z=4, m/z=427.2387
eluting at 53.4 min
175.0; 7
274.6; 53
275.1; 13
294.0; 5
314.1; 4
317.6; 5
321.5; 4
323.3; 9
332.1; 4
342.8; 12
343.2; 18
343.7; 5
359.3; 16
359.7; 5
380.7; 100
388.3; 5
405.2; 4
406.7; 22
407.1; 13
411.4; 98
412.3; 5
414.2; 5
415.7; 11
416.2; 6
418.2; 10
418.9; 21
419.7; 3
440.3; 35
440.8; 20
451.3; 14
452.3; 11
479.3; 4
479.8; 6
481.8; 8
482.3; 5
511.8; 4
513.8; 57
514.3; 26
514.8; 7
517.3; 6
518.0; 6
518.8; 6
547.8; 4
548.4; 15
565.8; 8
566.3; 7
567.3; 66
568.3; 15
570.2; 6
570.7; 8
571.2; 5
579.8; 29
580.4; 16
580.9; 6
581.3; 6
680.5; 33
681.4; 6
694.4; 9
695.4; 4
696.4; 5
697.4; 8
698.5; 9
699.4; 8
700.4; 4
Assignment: (+304.21)-FDLM(+15.99)GHHPK(+304.21) (confidence 99%)
Modified residues: a TMTpro tag on the N-terminus, oxidation on M4 and a TMTpro tag on K9
Formula: C65[13C]14H122N16[15N]4O19S
Monoisotopic mass: 1704.9267 Da
Precursor error: -0.6 ppm
Explained intensity: 41%
Bond coverage: 5 of 8
Order not shown by the fragments: F1-D2, G5-H7
Interpreted peaks: 343.2 y6+++ or y3++ | 380.7 y7+++ | 440.3 y5++ | 451.3 y1 | 513.8 y6++ | 548.4 y2 | 567.3 b2 | 568.3 b2 isotope | 570.7 y7++ or b7-H2O++ | 579.8 b7++ | 680.5 b3 | 681.4 b3 isotope

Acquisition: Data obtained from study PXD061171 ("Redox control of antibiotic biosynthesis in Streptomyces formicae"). The sample derives from Streptomyces formicae. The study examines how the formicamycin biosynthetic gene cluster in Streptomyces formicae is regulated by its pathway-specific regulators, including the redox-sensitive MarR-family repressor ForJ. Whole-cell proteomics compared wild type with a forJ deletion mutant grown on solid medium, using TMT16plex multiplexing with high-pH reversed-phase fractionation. Sample conditions: material: whole-cell biomass; medium: SFM agar; time: 5 days growth. Enzymatic digestion was performed using trypsin. Instrument: Orbitrap Eclipse (fragmentation by CID). The fragment scans are low resolution (about ±0.5 m/z).